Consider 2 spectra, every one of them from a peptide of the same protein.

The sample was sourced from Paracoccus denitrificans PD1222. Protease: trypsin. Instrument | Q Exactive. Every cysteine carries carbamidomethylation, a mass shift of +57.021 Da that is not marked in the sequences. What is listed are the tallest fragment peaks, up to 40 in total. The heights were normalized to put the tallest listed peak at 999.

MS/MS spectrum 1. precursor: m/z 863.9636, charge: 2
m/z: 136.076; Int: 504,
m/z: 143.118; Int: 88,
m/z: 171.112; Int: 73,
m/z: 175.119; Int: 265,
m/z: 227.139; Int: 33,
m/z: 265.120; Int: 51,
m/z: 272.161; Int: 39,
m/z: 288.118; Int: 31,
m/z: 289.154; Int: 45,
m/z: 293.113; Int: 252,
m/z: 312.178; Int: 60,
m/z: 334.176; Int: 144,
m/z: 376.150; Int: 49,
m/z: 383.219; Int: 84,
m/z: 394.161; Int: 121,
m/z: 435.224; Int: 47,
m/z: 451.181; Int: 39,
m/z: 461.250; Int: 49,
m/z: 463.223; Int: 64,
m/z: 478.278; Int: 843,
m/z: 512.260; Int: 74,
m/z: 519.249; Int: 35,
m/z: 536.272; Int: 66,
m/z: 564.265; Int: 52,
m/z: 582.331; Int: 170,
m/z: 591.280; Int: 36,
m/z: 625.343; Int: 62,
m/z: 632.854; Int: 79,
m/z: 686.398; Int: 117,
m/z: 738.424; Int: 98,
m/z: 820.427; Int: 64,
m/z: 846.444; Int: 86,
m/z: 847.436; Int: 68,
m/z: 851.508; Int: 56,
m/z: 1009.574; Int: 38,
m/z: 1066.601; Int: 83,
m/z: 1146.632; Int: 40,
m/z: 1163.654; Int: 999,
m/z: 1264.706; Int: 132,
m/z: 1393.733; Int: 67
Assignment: GIYETPGGTILLEAHR (99%)
Peaks accounted for:
- y11, 1163.654
- Y immonium, 136.076
- y1, 175.119
- internal YE, 293.113
- y11++, 582.331
- b3, 334.176
- y12, 1264.706
- internal YET, 394.161
- y6, 738.424
- a2, 143.118
- y3, 383.219
- y10, 1066.601
- y12++, 632.854
- y4, 512.260
- b2, 171.112
- y13, 1393.733
- a5, 536.272
- b4, 463.223
- y5, 625.343
- y2, 312.178
- y7, 851.508
- b5, 564.265
- internal YE-CO, 265.120
- internal YET-H2O, 376.150
- a4, 435.224
- y11-NH3, 1146.632
- internal GTI, 272.161
- y9, 1009.574

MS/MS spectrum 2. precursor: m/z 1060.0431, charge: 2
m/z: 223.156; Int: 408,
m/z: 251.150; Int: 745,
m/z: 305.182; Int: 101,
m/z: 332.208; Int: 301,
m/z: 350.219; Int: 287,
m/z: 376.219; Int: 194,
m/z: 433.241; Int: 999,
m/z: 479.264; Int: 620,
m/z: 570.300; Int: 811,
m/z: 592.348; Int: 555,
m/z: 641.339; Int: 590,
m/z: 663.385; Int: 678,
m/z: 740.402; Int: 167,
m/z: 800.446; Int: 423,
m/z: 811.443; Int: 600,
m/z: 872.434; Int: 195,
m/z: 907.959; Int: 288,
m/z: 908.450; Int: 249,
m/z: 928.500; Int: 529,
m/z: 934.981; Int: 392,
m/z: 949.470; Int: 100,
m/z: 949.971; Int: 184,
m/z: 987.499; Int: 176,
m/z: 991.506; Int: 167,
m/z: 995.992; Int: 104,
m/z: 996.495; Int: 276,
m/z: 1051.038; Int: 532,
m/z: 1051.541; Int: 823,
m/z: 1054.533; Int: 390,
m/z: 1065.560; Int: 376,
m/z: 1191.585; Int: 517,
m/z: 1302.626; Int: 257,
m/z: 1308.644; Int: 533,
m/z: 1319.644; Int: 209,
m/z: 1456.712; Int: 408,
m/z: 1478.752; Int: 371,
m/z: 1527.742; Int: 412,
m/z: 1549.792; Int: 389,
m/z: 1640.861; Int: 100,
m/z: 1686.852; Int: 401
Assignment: HLVEIAHQHGADAVAHGATGK (99%)
Peaks accounted for:
- y5, 433.241
- precursor-NH3++, 1051.541
- y6, 570.300
- b2, 251.150
- b6, 663.385
- b4, 479.264
- y9, 811.443
- y7, 641.339
- b5, 592.348
- b12, 1308.644
- precursor-H2O++, 1051.038
- b8, 928.500
- y13, 1191.585
- b7, 800.446
- y16, 1527.742
- y15, 1456.712
- a2, 223.156
- b16, 1686.852
- y19++, 934.981
- y12, 1054.533
- b15, 1549.792
- b9, 1065.560
- b14, 1478.752
- b3-H2O, 332.208
- b18++, 907.959
- b3, 350.219
- y14-NH3, 1302.626
- y10-H2O, 908.450
- y14, 1319.644
- b17++, 872.434
- y4, 376.219
- b19-NH3++, 949.971
- y20++, 991.506
- y8, 740.402
- y3, 305.182
- b19-H2O++, 949.470

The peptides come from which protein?
Argininosuccinate synthase (argG, A1AZB7).

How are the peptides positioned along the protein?
HLVEIAHQHGADAVAHGATGK (105-125), GIYETPGGTILLEAHR (277-292).

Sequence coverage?
The sequence coverage is 37 of 408 residues, equal to 9%.